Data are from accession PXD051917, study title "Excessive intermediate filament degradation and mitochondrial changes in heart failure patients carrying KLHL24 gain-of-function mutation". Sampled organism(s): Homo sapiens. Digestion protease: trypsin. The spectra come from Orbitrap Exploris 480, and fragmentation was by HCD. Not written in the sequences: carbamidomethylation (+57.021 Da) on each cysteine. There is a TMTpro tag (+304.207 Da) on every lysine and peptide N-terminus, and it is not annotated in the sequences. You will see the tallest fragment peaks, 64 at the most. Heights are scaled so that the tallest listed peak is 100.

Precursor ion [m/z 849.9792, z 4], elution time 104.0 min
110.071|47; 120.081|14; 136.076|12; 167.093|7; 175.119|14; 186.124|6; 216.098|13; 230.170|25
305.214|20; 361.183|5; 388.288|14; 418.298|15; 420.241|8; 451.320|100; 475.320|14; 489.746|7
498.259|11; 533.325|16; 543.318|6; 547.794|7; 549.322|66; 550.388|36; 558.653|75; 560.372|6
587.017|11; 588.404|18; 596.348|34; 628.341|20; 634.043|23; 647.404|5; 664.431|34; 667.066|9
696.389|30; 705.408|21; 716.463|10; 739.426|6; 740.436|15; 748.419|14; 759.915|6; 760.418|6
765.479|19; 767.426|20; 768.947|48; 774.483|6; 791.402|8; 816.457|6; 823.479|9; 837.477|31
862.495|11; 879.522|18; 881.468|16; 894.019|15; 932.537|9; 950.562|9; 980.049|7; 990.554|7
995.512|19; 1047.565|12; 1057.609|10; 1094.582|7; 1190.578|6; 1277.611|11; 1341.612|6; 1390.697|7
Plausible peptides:
1) LGIQTDDKGHIIVDEFQNTNVK (prob. 99%)
Molecular formula: C132[13C]21H249N33[15N]6O46
Mass error: +0.2 ppm
Protein: Glutathione reductase, mitochondrial (GSR, P00390)
Position in protein: 347-368
What each peak is:
451.320 → y1+
558.653 → b10+++
768.947 → b9++
110.071 → imm(H)
550.388 → y2+
664.431 → y3+
596.348 → b11+++
837.477 → b10++
634.043 → b12+++
705.408 → b14+++
305.214 → cleaved tag
765.479 → y4+
588.404 → b3+
879.522 → y5+
740.436 → b8++
894.019 → b11++
418.298 → b1+
120.081 → imm(F)
748.419 → b15+++
475.320 → b2+
216.098 → internal NT
1047.565 → b7+
1057.609 → b14++
716.463 → b4+
932.537 → b6+
950.562 → b12++
667.066 → b13+++
990.554 → y6-NH3+
647.404 → y3-NH3+
Probably co-isolated: DLYANNVLSGGTTM[+15.9949]YPGIADR [z=3] - y1+ 175.119, y3+ 361.183, b2+ 533.325, y6+ 628.341, b3+ 696.389, b4+ 767.426, y7+ 791.402, b5+ 881.468, b6+ 995.512, b7+ 1094.582, y13+ 1341.612